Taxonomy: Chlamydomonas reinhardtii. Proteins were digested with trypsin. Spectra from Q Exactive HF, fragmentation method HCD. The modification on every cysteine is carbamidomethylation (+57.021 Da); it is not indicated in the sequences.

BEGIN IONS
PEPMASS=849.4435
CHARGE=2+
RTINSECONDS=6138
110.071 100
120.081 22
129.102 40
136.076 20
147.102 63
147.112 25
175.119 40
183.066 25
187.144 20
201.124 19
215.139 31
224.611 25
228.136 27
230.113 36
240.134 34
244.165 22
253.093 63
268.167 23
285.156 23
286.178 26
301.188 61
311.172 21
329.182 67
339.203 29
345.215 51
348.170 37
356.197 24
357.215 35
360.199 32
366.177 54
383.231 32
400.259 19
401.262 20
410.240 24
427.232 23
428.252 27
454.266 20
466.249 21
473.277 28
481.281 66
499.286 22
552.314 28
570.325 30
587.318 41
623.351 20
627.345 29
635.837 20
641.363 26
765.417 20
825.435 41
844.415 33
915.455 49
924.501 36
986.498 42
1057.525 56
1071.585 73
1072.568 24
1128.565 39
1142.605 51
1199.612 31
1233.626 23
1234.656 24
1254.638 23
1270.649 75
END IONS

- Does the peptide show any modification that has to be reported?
  None to report.

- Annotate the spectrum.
  y1-H2O+	129.102
y1+	147.112
a2+	187.144
b2+	215.139
b3-H2O+	268.167
internal AAAA	285.156
b3+	286.178
b4-H2O+	339.203
y3+	345.215
b4+	357.215
a5+	400.259
b5-H2O+	410.240
b5+	428.252
y5+	473.277
b6-H2O+	481.281
b6+	499.286
b7-H2O+	552.314
b7+	570.325
y7+	587.318
b8-H2O+	623.351
b8+	641.363
b10-H2O+	765.417
y10+	844.415
y11+	915.455
y12+	986.498
y13+	1057.525
y14+	1128.565
y15+	1199.612
y16+	1270.649

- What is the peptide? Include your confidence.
  TLAAAAAAAAAAADGGGAPTK - 99%

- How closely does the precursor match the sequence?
  theoretical_mz=849.4445; error=-1.2 ppm.

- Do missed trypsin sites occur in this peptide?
  None present.

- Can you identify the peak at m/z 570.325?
  m/z 570.325 is assigned as b7+, that is, the first 7 residues (TLAAAAA), charge 1+.

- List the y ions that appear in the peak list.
  y1, y3, y5, y7, y10, y11, y12, y13, y14, y15 and y16.